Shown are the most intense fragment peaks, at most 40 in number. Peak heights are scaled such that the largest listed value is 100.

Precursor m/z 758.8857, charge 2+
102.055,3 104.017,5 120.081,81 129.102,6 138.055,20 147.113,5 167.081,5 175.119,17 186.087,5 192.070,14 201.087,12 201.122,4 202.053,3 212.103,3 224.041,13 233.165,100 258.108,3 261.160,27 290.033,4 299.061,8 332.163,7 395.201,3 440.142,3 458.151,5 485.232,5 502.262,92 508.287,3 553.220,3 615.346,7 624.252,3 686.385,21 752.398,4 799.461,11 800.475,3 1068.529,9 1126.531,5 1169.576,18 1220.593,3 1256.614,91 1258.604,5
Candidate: FISTN[Ammonia-loss]GDIAIPTER
Assignment confidence: favoured, 70%
Explained peaks: 175.119 (y1 +R), 502.262 (y4 +PTE), 615.346 (y5 +I), 686.385 (y6 +A), 799.461 (y7 +I), 1068.529 (y10 +N[Ammonia-loss]GD), 1169.576 (y11 +T), 1256.614 (y12 +S), 261.160 (b2 +FI), 485.232 (y4-17), 233.165 (a2), 201.122 (int. IS), 102.055 (imm. E), 120.081 (imm. F)

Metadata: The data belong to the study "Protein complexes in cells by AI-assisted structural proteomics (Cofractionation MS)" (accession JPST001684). The sample was prepared from Bacillus subtilis subsp. subtilis str. 168. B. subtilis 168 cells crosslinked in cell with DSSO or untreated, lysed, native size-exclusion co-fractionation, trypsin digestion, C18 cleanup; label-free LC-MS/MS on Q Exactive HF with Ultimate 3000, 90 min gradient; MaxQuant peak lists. Sample details: strain: 168. The sample was digested using trypsin.